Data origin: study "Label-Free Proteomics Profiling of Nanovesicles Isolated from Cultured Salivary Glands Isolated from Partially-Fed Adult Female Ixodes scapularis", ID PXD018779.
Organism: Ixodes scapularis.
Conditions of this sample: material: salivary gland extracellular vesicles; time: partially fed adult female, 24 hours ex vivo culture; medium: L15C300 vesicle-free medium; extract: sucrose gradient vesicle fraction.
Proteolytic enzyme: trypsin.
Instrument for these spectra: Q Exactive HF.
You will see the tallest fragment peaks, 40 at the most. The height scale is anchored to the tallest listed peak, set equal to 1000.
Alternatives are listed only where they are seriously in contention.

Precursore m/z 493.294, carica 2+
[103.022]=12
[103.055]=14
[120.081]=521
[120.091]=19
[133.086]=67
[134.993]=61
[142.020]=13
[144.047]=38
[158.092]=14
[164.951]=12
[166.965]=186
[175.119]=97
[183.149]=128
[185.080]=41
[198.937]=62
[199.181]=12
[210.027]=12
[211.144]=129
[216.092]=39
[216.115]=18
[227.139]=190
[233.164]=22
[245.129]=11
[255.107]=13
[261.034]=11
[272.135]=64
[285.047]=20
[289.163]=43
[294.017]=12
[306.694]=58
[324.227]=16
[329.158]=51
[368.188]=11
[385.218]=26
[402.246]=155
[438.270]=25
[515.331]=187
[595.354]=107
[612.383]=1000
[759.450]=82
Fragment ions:
y1 175.12
y2 289.16
y3 402.25
y4 515.33
y5 612.38
y5++ 306.69
y6 759.45
b2 227.14
y1-NH3 158.09
y2-NH3 272.14
y3-NH3 385.22
y5-NH3 595.35
PL-CO internal 183.15
PL internal 211.14
FP internal 245.13
PLL internal 324.23
PLLN internal 438.27
immonium F 120.08
Best hit: [+42.0106]-ALFPLLNR, 99%
Calculated monoisotopic mass: 984.5757 Da
Share of listed intensity explained: 79%
Species: Ixodes scapularis
Measured neutral mass: 984.573 Da
Order taken from the database: A1-L2